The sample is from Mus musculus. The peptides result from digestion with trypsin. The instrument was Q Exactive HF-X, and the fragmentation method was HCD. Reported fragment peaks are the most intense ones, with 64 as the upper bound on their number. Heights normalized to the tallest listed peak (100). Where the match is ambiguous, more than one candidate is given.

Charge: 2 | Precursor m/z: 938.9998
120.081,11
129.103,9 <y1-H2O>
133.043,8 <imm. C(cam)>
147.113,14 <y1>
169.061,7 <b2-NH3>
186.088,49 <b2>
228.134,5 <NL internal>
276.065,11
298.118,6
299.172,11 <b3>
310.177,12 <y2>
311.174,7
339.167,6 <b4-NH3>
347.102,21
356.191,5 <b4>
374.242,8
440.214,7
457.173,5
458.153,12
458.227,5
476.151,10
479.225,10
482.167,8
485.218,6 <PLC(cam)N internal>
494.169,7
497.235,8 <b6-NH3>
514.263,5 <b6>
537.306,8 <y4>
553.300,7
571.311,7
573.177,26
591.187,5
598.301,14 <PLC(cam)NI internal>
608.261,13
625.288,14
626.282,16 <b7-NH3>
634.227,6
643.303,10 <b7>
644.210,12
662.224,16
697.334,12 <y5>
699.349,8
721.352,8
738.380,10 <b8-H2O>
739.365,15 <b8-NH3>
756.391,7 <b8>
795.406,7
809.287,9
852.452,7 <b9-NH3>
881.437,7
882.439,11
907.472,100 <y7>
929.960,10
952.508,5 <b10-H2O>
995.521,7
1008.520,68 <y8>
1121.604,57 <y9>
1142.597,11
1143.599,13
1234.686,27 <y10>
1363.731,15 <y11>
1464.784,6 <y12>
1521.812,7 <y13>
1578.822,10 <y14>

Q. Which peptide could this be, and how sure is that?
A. ANLGGTEILTPLC(cam)NIYK, 0.99

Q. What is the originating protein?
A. von Willebrand factor A domain-containing protein 5A (Vwa5a, Q99KC8), residues 362 to 378.

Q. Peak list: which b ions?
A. b2, b3, b4, b6, b7 and b8.

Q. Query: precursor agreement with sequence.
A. The expected m/z is 938.9955, making the error +4.6 ppm.